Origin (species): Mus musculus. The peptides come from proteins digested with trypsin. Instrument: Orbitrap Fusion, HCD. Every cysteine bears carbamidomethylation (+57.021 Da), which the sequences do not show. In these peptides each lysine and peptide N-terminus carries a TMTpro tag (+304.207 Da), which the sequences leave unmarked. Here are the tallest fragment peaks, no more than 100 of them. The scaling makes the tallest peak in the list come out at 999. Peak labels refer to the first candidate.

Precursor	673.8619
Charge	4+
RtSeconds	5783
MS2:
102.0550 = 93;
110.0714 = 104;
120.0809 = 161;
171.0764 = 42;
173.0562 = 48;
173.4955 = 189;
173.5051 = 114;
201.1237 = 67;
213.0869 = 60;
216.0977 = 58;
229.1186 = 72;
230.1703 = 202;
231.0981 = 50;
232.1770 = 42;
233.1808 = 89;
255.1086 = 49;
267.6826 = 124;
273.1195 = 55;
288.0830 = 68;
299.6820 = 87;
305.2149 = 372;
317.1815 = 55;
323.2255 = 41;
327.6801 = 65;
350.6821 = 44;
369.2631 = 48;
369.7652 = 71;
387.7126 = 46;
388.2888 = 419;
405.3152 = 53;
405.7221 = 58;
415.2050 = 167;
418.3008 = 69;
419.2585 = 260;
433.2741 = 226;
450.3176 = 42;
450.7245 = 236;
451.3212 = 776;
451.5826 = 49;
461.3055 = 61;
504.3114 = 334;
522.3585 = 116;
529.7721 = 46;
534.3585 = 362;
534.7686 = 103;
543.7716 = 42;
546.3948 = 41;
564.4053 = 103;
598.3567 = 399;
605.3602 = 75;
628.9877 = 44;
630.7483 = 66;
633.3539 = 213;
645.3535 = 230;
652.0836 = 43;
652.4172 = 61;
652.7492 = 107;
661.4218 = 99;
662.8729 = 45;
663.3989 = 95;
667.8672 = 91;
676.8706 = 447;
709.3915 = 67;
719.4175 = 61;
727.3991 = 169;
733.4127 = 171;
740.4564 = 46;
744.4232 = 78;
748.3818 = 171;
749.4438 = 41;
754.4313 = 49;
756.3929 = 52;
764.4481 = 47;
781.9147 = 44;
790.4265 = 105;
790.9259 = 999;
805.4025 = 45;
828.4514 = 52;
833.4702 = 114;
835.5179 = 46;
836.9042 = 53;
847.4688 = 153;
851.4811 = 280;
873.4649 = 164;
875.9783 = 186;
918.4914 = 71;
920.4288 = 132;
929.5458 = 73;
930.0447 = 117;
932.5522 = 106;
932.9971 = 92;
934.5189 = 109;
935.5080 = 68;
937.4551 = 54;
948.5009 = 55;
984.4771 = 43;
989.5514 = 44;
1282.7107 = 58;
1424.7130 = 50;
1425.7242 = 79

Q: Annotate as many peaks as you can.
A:
102.0550,imm. E
173.0562,internal DG
201.1237,internal LD-CO
213.0869,internal TE-H2O
216.0977,internal NT
229.1186,internal LD
231.0981,internal TE
255.1086,internal GNT-H2O
267.6826,y2-CH4SO 2+
273.1195,internal GNT
288.0830,internal DGD
299.6820,y2 2+
305.2149,cleaved tag
405.7221,y4-H2O 2+
433.2741,b2
451.3212,y1
504.3114,b3
534.3585,y2-CH4SO
546.3948,internal KL
598.3567,y2
605.3602,a4
633.3539,b4
661.4218,internal DKL
663.3989,y3-CH4SO
667.8672,b8-H2O 2+
676.8706,b8 2+
709.3915,y3-H2O
727.3991,y3
733.4127,b9 2+
748.3818,b5
764.4481,y4-CH4SO
781.9147,b10-H2O 2+
790.9259,b10 2+
805.4025,b6
828.4514,y4
847.4688,b11 2+
875.9783,b12 2+
920.4288,b7
932.9971,b13 2+
935.5080,y6-CH4SO

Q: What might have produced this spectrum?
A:
  GAAEDGDKLDIGNTEM(+15.99)K	99%

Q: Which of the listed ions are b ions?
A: b2, b3, b4, b5, b6, b7, b8, b9, b10, b11, b12 and b13.

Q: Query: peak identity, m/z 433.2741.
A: The peak at m/z 433.2741 is assigned to b2, which represents the first 2 residues (GA), charge 1+.

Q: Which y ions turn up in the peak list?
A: y1, y2, y3 and y4.

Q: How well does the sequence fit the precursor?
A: Theoretical m/z = 673.8625, thus error = -0.8 ppm.